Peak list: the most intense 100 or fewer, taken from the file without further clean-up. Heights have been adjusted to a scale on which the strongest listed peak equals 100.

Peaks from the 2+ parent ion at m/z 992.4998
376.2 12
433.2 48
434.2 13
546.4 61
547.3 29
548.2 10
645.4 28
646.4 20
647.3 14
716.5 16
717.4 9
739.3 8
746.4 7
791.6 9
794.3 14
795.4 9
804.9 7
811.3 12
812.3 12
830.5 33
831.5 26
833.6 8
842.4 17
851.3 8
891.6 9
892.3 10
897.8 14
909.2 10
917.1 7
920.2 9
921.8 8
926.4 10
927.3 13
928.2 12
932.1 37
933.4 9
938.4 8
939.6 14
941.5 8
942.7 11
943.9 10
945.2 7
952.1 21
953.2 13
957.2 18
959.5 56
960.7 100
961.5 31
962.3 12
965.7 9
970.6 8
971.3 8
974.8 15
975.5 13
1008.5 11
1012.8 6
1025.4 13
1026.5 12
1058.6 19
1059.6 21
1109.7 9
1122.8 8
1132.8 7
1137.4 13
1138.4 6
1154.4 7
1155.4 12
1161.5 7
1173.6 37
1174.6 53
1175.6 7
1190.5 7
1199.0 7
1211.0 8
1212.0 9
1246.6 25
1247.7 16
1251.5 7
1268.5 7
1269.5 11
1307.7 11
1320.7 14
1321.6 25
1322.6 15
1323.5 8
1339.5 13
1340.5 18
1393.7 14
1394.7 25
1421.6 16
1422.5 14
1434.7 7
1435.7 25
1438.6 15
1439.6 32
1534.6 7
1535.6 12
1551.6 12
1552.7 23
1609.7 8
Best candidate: SDVTM[+15.9949]NFDVENAVLGK[+229.1629]
Probability: 0.99
Elemental formula: C82[13C]4H139N20[15N]O30S
Precursor error: +1.4 ppm
Intensity explained: 36%
Bond coverage: 13 of 15
Measured neutral mass: 1982.985 Da
Residues the ladder does not order: S1-D2, V3-T4
Identified fragments: {"376.2": "y1", "433.2": "y2", "546.4": "y3", "645.4": "y4", "716.5": "y5", "830.5": "y6", "959.5": "y7", "1058.6": "y8", "1173.6": "y9", "1320.7": "y10", "1434.7": "y11", "791.6": "y12 2+", "891.6": "y14 2+", "811.3": "b7", "926.4": "b8", "1025.4": "b9", "1154.4": "b10", "1268.5": "b11", "1339.5": "b12", "1438.6": "b13", "1551.6": "b14", "941.5": "y7-H2O", "794.3": "b7-NH3", "1137.4": "b10-NH3", "1251.5": "b11-NH3", "1421.6": "b13-NH3", "1534.6": "b14-NH3", "434.2": "y2 iso1", "547.3": "y3 iso1", "717.4": "y5 iso1", "1138.4": "b10-NH3 iso1", "1422.5": "b13-NH3 iso1"}

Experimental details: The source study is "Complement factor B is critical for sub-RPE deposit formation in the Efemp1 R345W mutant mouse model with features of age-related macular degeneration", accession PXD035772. The sample was taken from Mus musculus. The enzyme used for digestion was trypsin. Instrument: Orbitrap Fusion Lumos, CID. MS2 resolution: low (0.5 m/z tolerance).